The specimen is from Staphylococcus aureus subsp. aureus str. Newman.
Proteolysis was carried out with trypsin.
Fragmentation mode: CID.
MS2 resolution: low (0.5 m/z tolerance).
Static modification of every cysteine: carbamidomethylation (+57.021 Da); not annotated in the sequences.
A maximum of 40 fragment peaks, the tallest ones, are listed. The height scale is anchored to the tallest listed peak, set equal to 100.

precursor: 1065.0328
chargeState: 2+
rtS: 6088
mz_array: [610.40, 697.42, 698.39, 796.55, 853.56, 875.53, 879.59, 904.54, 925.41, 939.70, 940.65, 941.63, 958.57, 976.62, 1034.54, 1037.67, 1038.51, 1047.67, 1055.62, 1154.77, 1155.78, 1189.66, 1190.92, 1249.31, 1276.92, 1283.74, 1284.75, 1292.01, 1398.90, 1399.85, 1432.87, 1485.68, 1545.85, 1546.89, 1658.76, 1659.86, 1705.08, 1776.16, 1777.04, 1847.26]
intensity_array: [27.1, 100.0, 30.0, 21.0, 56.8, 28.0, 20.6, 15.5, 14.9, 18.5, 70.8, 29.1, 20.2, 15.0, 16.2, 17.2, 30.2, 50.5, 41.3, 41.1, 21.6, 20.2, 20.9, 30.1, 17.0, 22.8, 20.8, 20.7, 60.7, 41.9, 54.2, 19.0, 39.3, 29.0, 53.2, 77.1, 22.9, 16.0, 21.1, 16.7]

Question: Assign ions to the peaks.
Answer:
m/z 610.40: y6+
m/z 697.42: y7+
m/z 698.39: y7+ M+1
m/z 796.55: y8+
m/z 853.56: y9+
m/z 940.65: y10+
m/z 941.63: y10+ M+1
m/z 958.57: b9-NH3+
m/z 1037.67: y11-H2O+
m/z 1055.62: y11+
m/z 1154.77: y12+
m/z 1155.78: y12+ M+1
m/z 1189.66: b11+
m/z 1283.74: y13+
m/z 1284.75: y13+ M+1
m/z 1398.90: y14+
m/z 1399.85: y14+ M+1
m/z 1432.87: b14+
m/z 1545.85: y15+
m/z 1546.89: y15+ M+1
m/z 1658.76: y16+

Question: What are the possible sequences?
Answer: GQTAILFDEVDSGVSGQAAQK[Label:13C(6)15N(2)] (prob. 0.99)

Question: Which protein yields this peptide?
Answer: DNA repair protein RecN (recN, A0A0H3KCW4), residues 453 to 473.

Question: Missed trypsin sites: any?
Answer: Zero.

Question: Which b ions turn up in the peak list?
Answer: b11 and b14.

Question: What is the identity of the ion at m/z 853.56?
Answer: The signal at m/z 853.56 is annotated y9+: the last 9 residues (GVSGQAAQK), charge 1+.